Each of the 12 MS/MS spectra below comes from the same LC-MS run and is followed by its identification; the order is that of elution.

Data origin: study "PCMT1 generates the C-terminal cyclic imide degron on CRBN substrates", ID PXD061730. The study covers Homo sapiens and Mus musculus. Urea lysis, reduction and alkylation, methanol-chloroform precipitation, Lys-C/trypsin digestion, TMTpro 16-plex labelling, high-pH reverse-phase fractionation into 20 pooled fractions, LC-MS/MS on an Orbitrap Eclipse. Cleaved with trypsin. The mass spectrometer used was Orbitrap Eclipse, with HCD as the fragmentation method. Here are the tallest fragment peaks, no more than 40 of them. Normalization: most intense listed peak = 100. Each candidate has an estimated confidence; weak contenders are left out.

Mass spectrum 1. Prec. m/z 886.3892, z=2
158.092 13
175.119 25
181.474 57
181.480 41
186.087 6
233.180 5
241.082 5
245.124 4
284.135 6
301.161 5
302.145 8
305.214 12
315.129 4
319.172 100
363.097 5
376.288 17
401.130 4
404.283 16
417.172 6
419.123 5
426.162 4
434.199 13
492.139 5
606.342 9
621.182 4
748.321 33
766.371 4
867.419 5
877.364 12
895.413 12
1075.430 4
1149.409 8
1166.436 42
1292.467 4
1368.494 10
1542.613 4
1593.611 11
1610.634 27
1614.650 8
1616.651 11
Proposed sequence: [+304.2071]-VSDC[+57.0215]EEGQEDGSR
Conf.: near certain
Modified residues: a TMTpro tag on the N-terminus and carbamidomethylation on C4 | Chemical formula: C62[13C]7H111N19[15N]2O31S | Precursor error: -0.7 ppm | Backbone bonds with an ion: 8 of 12 | Taxon: Mus musculus
Annotation: 175.119 y1 | 319.172 y3 | 434.199 y4 | 748.321 y7 | 877.364 y8 | 1166.436 y10 | 1368.494 y12 | 404.283 b1 | 606.342 b3 | 766.371 b4 | 895.413 b5 | 158.092 y1-17 | 245.124 y2-17 | 301.161 y3-18 | 302.145 y3-17 | 417.172 y4-17 | 1149.409 y10-17 | 376.288 a1 | 867.419 a5 | 186.087 int. GQ | 315.129 int. EGQ | 363.097 int. SDC[+57.0215] | 419.123 int. C[+57.0215]EE | 492.139 int. SDC[+57.0215]E | 305.214 tag ion

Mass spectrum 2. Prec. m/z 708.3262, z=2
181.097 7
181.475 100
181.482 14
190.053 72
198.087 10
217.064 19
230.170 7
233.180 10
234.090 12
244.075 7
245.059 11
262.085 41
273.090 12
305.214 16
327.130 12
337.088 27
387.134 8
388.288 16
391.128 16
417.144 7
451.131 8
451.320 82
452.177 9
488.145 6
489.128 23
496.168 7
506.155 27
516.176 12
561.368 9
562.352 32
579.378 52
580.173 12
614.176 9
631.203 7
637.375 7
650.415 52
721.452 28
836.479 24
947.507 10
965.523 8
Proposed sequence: [+42.0106]-M[+15.9949]M[+15.9949]NEDAAQK[+304.2071]
Conf.: near certain
Modified residues: acetylation on the N-terminus, oxidation on M1, oxidation on M2 and a TMTpro tag on K9 | Chemical formula: C50[13C]7H95N13[15N]2O22S2 | Precursor error: -1.0 ppm | Backbone bonds with an ion: 8 of 8
Annotation: 451.320 y1 | 579.378 y2 | 650.415 y3 | 721.452 y4 | 836.479 y5 | 965.523 y6 | 190.053 b1 | 337.088 b2 | 451.131 b3 | 580.173 b4 | 561.368 y2-18 | 562.352 y2-17 | 947.507 y6-18 | 273.090 b2-64 | 387.134 b3-64 | 516.176 b4-64 | 631.203 b5-64 | 234.090 int. M[+15.9949]N-28 | 262.085 int. M[+15.9949]N | 391.128 int. M[+15.9949]NE | 506.155 int. M[+15.9949]NED | 305.214 tag ion

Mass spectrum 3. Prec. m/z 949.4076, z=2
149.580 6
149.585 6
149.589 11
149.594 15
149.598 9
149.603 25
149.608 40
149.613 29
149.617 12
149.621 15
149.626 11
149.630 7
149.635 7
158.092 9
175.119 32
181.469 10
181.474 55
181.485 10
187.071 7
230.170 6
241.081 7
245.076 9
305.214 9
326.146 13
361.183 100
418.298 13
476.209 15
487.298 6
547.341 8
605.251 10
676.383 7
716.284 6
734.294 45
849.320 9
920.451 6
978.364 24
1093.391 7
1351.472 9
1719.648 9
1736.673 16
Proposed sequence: [+304.2071]-LEEEDEDEEDGER
Conf.: near certain
Modified residues: a TMTpro tag on the N-terminus | Chemical formula: C69[13C]7H117N17[15N]2O37 | Precursor error: -1.4 ppm | Backbone bonds with an ion: 11 of 12
Annotation: 175.119 y1 | 361.183 y3 | 476.209 y4 | 605.251 y5 | 734.294 y6 | 849.320 y7 | 978.364 y8 | 1093.391 y9 | 1351.472 y11 | 418.298 b1 | 547.341 b2 | 676.383 b3 | 920.451 b5 | 158.092 y1-17 | 716.284 y6-18 | 187.071 int. GE | 245.076 int. ED | 305.214 tag ion

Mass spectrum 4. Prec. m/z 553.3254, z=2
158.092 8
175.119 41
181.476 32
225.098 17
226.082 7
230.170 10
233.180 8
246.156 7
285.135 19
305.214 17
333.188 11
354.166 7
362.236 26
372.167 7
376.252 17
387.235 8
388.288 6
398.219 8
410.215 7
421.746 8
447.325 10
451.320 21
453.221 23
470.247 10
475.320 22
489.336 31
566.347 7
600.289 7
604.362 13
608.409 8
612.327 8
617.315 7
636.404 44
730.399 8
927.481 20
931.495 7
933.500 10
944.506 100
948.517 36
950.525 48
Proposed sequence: [+304.2071]-ALFHSAR
Conf.: near certain
Modified residues: a TMTpro tag on the N-terminus | Chemical formula: C44[13C]7H81N13[15N]2O12 | Precursor error: -0.2 ppm | Backbone bonds with an ion: 6 of 6
Annotation: 175.119 y1 | 246.156 y2 | 333.188 y3 | 470.247 y4 | 617.315 y5 | 730.399 y6 | 376.252 b1 | 489.336 b2 | 636.404 b3 | 387.235 b4^2 | 158.092 y1-17 | 453.221 y4-17 | 600.289 y5-17 | 421.746 b5-18^2 | 608.409 a3 | 372.167 int. FHS | 398.219 int. LFH | 305.214 tag ion

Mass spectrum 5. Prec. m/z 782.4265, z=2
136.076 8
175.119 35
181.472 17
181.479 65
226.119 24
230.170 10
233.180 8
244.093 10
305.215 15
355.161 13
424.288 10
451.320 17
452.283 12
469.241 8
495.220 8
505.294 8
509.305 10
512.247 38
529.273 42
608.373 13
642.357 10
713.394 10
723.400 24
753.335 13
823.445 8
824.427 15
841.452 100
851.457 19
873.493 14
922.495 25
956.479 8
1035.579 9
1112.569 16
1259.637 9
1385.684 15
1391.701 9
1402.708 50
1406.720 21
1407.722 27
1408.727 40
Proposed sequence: [+304.2071]-FGVDQALPQER
Conf.: near certain
Modified residues: a TMTpro tag on the N-terminus | Chemical formula: C63[13C]7H111N17[15N]2O21 | Precursor error: +0.4 ppm | Backbone bonds with an ion: 8 of 10 | Taxon: Mus musculus
Annotation: 175.119 y1 | 529.273 y4 | 642.357 y5 | 713.394 y6 | 841.452 y7 | 956.479 y8 | 1112.569 y10 | 452.283 b1 | 509.305 b2 | 608.373 b3 | 723.400 b4 | 851.457 b5 | 922.495 b6 | 1035.579 b7 | 512.247 y4-17 | 823.445 y7-18 | 824.427 y7-17 | 424.288 a1 | 226.119 int. PQ | 244.093 int. DQ | 355.161 int. PQE | 305.215 tag ion

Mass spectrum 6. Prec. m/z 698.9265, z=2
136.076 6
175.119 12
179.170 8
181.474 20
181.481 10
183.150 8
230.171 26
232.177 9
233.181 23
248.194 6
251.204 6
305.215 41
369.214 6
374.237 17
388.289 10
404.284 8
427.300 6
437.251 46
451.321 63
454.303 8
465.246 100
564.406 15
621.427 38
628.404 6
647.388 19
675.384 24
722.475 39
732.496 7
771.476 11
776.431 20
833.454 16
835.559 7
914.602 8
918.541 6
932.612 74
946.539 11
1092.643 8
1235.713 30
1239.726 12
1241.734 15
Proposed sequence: [+304.2071]-C[+57.0215]PLTGLK[+304.2071]
Conf.: near certain
Modified residues: a TMTpro tag on the N-terminus, carbamidomethylation on C1 and a TMTpro tag on K7 | Chemical formula: C50[13C]14H111N11[15N]4O16S | Precursor error: -1.5 ppm | Backbone bonds with an ion: 6 of 6
Annotation: 451.321 y1 | 564.406 y2 | 621.427 y3 | 722.475 y4 | 835.559 y5 | 932.612 y6 | 465.246 b1 | 675.384 b3 | 776.431 b4 | 833.454 b5 | 946.539 b6 | 914.602 y6-18 | 437.251 a1 | 647.388 a3 | 918.541 a6 | 369.214 int. PLTG | 305.215 tag ion

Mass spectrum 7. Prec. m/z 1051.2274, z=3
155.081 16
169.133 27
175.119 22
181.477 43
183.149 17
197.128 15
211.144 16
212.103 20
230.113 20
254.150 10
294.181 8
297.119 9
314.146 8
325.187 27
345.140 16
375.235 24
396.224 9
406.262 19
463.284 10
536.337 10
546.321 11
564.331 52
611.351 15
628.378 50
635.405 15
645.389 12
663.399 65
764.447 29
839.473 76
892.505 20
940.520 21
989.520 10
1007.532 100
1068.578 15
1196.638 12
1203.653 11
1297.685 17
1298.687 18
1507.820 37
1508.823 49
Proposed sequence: [+304.2071]-TGTVTQDPVQANQPLTQQTPNPGVSLR
Conf.: near certain
Modified residues: a TMTpro tag on the N-terminus | Chemical formula: C128[13C]7H224N38[15N]2O46 | Precursor error: +0.3 ppm | Backbone bonds with an ion: 17 of 26 | Taxon: Mus musculus
Annotation: 175.119 y1 | 375.235 y3 | 628.378 y6 | 839.473 y8 | 940.520 y9 | 1068.578 y10 | 1196.638 y11 | 1297.685 y12 | 1507.820 y14 | 406.262 b1 | 463.284 b2 | 564.331 b3 | 663.399 b4 | 764.447 b5 | 892.505 b6 | 1007.532 b7 | 1203.653 b9 | 611.351 y6-17 | 546.321 b3-18 | 645.389 b4-18 | 989.520 b7-18 | 536.337 a3 | 635.405 a4 | 155.081 int. PG | 169.133 int. PV-28 | 183.149 int. PL-28 | 197.128 int. PV | 211.144 int. PL | 212.103 int. PN | 230.113 int. TQ | 254.150 int. PGV | 314.146 int. QAN | 325.187 int. PVQ | 345.140 int. TQD | 396.224 int. PVQA | 1298.687 y12+i | 1508.823 y14+i

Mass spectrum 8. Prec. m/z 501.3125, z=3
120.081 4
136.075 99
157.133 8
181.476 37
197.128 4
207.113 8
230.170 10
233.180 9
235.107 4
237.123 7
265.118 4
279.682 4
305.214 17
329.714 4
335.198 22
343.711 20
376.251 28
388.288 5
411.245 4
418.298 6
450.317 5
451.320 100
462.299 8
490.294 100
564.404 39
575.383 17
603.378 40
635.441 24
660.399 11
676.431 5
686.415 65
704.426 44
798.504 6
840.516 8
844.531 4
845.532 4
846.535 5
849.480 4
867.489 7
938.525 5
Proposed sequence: [+304.2071]-ANLTYAIK[+304.2071]
Conf.: near certain
Modified residues: a TMTpro tag on the N-terminus and a TMTpro tag on K8 | Chemical formula: C57[13C]14H118N12[15N]4O18 | Precursor error: -0.3 ppm | Backbone bonds with an ion: 7 of 7 | Taxon: Mus musculus
Annotation: 451.320 y1 | 564.404 y2 | 635.441 y3 | 798.504 y4 | 376.251 b1 | 490.294 b2 | 603.378 b3 | 704.426 b4 | 867.489 b5 | 938.525 b6 | 686.415 b4-18 | 849.480 b5-18 | 462.299 a2 | 575.383 a3 | 676.431 a4 | 207.113 int. YA-28 | 235.107 int. YA | 237.123 int. TY-28 | 265.118 int. TY | 136.075 imm Y | 305.214 tag ion

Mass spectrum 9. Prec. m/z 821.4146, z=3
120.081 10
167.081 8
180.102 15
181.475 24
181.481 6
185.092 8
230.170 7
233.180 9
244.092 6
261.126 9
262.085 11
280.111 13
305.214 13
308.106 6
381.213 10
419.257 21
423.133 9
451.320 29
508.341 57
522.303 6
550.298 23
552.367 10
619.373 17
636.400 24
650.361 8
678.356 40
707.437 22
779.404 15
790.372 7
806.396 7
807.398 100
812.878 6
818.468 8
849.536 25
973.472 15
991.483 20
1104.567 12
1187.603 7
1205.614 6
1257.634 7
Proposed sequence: [+304.2071]-NMQEPSLTC[+57.0215]FDQAQGK[+304.2071]
Conf.: near certain
Modified residues: a TMTpro tag on the N-terminus, carbamidomethylation on C9 and a TMTpro tag on K16 | Chemical formula: C92[13C]14H170N24[15N]4O34S2 | Precursor error: -0.3 ppm | Backbone bonds with an ion: 11 of 15 | Taxon: Mus musculus
Annotation: 451.320 y1 | 508.341 y2 | 636.400 y3 | 707.437 y4 | 419.257 b1 | 550.298 b2 | 678.356 b3 | 807.398 b4 | 991.483 b6 | 1104.567 b7 | 1205.614 b8 | 619.373 y3-17 | 818.468 y5-17 | 790.372 b4-17 | 973.472 b6-18 | 1187.603 b8-18 | 522.303 a2 | 650.361 a3 | 779.404 a4 | 167.081 int. PS-18 | 185.092 int. PS | 244.092 int. DQ | 262.085 int. TC[+57.0215] | 280.111 int. C[+57.0215]F-28 | 308.106 int. C[+57.0215]F | 423.133 int. C[+57.0215]FD | 120.081 imm F | 305.214 tag ion

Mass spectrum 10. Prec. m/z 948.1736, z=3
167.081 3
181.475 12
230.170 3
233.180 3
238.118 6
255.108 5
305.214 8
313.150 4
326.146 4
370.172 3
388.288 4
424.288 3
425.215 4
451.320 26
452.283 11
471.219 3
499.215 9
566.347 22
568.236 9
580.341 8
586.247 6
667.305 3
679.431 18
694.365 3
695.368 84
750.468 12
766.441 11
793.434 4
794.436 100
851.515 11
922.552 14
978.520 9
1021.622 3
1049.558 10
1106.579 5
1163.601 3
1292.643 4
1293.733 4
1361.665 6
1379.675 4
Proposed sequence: [+304.2071]-FQDVPSAGGESVAGGGTVATALDK[+304.2071]
Conf.: near certain
Modified residues: a TMTpro tag on the N-terminus and a TMTpro tag on K24 | Chemical formula: C111[13C]14H202N28[15N]4O42 | Precursor error: -0.6 ppm | Backbone bonds with an ion: 18 of 23 | Taxon: Mus musculus
Annotation: 451.320 y1 | 566.347 y2 | 679.431 y3 | 750.468 y4 | 851.515 y5 | 922.552 y6 | 1021.622 y7 | 1293.733 y11 | 452.283 b1 | 580.341 b2 | 695.368 b3 | 794.436 b4 | 978.520 b6 | 1049.558 b7 | 1106.579 b8 | 1163.601 b9 | 1292.643 b10 | 1379.675 b11 | 1361.665 b11-18 | 424.288 a1 | 766.441 a4 | 313.150 int. PSAG | 370.172 int. PSAGG | 499.215 int. PSAGGE | 305.214 tag ion

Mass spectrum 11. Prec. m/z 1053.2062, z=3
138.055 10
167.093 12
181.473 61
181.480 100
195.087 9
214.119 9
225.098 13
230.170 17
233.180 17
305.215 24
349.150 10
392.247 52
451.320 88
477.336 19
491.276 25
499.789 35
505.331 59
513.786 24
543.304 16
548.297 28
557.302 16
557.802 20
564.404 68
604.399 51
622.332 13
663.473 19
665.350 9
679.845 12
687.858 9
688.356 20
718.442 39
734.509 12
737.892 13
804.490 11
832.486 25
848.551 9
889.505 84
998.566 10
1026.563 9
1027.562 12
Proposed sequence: [+304.2071]-SIVNNGHSFNVEFDDSQDNAVLK[+304.2071]
Conf.: near certain
Modified residues: a TMTpro tag on the N-terminus and a TMTpro tag on K23 | Chemical formula: C125[13C]14H215N33[15N]4O46 | Precursor error: -0.2 ppm | Backbone bonds with an ion: 14 of 22
Annotation: 451.320 y1 | 564.404 y2 | 663.473 y3 | 734.509 y4 | 848.551 y5 | 392.247 b1 | 505.331 b2 | 604.399 b3 | 718.442 b4 | 832.486 b5 | 889.505 b6 | 1026.563 b7 | 513.786 b7^2 | 557.302 b8^2 | 687.858 b10^2 | 548.297 b8-18^2 | 477.336 a2 | 804.490 a5 | 998.566 a7 | 167.093 int. GH-28 | 195.087 int. GH | 214.119 int. VN | 225.098 int. HS | 349.150 int. SFN | 305.215 tag ion | 557.802 b8^2+i | 1027.562 b7+i

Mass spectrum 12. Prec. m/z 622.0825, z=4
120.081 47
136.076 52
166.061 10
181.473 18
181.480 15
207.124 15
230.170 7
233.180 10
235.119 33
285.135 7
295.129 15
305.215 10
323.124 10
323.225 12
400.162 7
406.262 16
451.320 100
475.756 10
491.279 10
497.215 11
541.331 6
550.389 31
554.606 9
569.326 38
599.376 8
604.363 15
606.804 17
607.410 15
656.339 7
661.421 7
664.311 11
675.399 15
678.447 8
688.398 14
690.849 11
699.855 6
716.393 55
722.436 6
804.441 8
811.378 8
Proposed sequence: [+304.2071]-DALAEATVQAAEM[+15.9949]AADGVK[+304.2071]
Conf.: very likely
Modified residues: a TMTpro tag on the N-terminus, oxidation on M13 and a TMTpro tag on K19 | Chemical formula: C93[13C]14H179N23[15N]4O37S | Precursor error: -0.7 ppm | Backbone bonds with an ion: 8 of 18 | Taxon: Mus musculus
Annotation: 451.320 y1 | 550.389 y2 | 607.410 y3 | 722.436 y4 | 491.279 b2 | 604.363 b3 | 675.399 b4 | 804.441 b5 | 305.215 tag ion